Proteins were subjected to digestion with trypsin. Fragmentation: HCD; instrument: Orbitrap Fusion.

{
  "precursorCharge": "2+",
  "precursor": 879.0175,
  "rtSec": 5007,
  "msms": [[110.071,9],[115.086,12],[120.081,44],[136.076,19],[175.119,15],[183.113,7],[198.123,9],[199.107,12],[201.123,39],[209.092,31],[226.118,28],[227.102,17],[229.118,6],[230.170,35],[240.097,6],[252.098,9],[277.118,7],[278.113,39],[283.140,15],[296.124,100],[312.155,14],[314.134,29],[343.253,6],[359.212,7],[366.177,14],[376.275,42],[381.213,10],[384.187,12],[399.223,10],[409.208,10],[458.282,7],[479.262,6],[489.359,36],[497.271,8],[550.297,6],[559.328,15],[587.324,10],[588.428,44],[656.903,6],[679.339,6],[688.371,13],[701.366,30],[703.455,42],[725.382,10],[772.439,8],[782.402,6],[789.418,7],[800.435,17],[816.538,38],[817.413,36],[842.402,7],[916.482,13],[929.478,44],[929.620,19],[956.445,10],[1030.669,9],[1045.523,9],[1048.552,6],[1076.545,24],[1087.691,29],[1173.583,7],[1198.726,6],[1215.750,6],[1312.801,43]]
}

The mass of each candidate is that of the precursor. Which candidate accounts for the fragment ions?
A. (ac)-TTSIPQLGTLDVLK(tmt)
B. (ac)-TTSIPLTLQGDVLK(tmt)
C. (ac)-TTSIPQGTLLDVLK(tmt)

Best fit: C
Count the b and y ions that match: 9 for A, 7 for B and 11 for C.

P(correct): 99%
Peak identities: 227.102: b2-H2O, 230.170: intact tag, 283.140: int. PQG, 314.134: b3-H2O, 376.275: y1, 384.187: int. PQGT, 399.223: int. TSIP, 489.359: y2, 497.271: int. PQGTL, 588.428: y3, 656.903: y10^2, 703.455: y4, 816.538: y5, 929.620: y6, 1030.669: y7, 1087.691: y8, 1198.726: y9-NH3, 1215.750: y9, 1312.801: y10